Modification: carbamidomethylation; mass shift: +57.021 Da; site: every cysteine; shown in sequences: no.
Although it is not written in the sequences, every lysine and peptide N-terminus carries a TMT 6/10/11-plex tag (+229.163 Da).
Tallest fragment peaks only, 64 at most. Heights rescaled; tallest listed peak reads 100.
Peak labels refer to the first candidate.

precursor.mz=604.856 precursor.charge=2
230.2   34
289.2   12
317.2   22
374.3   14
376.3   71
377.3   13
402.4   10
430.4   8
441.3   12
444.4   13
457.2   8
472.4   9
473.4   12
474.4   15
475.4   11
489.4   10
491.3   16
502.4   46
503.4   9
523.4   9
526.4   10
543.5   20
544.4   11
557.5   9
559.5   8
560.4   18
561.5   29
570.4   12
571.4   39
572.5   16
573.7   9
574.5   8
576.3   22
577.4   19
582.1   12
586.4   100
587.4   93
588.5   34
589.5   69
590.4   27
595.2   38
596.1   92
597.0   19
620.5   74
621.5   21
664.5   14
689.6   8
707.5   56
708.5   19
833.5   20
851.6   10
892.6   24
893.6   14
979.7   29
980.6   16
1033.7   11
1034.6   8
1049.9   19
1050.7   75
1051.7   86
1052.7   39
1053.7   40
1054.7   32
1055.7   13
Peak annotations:
m/z 289.2: a1
m/z 317.2: b1
m/z 374.3: b2
m/z 376.3: y1
m/z 377.3: y1 13C
m/z 474.4: a3
m/z 502.4: b3
m/z 503.4: b3 13C
m/z 523.4: y2
m/z 589.5: b4
m/z 590.4: b4 13C
m/z 596.1: parent-H2O++
m/z 620.5: y3
m/z 621.5: y3 13C
m/z 707.5: y4
m/z 708.5: y4 13C
m/z 833.5: b6
m/z 892.6: y6
m/z 893.6: y6 13C
Peptide: SGQSPFK (99%)
Formula: C49[13C]8H91N11[15N]2O15; Matched intensity: 37%; Cleavages seen: 6 of 6; From protein: Probable glycosyltransferase (Synpcc7942_0281, Q31RK6); Residues: 280-286; Taxon: Synechococcus elongatus; Precursor neutral mass: 1207.697 Da

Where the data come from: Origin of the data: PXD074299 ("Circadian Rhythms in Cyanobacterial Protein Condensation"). The material is from Synechococcus elongatus PCC 7942 = FACHB-805. Experimental condition: strain: PCC 7942; time: dusk; extract: soluble supernatant fraction. The peptides result from digestion with trypsin. Tandem mass spectra were obtained on Orbitrap Fusion Lumos by means of CID fragmentation. Fragment tolerance: 0.5 m/z.